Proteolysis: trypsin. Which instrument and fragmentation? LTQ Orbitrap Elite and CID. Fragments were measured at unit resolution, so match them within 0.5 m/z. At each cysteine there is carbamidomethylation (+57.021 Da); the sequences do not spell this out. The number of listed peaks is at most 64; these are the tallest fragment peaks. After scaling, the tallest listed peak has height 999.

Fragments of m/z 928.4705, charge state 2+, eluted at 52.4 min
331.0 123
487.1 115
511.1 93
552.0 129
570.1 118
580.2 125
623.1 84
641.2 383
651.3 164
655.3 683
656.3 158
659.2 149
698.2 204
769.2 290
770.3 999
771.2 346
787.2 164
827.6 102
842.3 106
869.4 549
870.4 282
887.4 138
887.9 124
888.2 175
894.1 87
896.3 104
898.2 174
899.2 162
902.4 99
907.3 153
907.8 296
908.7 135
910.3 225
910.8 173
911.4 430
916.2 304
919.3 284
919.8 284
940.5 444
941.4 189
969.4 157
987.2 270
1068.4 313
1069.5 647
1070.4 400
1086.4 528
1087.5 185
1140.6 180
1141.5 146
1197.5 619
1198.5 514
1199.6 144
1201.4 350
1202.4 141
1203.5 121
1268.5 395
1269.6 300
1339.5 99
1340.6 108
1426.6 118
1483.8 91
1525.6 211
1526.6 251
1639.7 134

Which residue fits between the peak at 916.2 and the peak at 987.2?
It works out to 71.0, which fits alanine (A) (residue mass 71.0).

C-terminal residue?
K, lysine.

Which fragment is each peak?
331.0: y3, 487.1: y5, 570.1: b7-H2O, 641.2: b8-H2O, 655.3: y7, 656.3: y7 isotope, 659.2: b8, 698.2: b9-H2O, 769.2: b10-H2O, 770.3: y8, 771.2: y8 isotope, 787.2: b10, 842.3: y19^2, 869.4: y9, 870.4: y9 isotope, 898.2: b11-H2O, 916.2: b11, 919.3: parent-H2O^2, 940.5: y10, 941.4: y10 isotope, 969.4: b12-H2O, 987.2: b12, 1068.4: b13-H2O, 1069.5: y11, 1070.4: y11 isotope, 1086.4: b13, 1087.5: b13 isotope, 1140.6: y12, 1141.5: y12 isotope, 1197.5: y13, 1198.5: y13 isotope, 1201.4: b14, 1202.4: b14 isotope, 1268.5: y14, 1269.6: y14 isotope, 1339.5: y15, 1426.6: y16, 1483.8: y17, 1525.6: b18, 1526.6: b18 isotope

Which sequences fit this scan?
TAEAGSAAGAEAVDPAGVIAK - 99%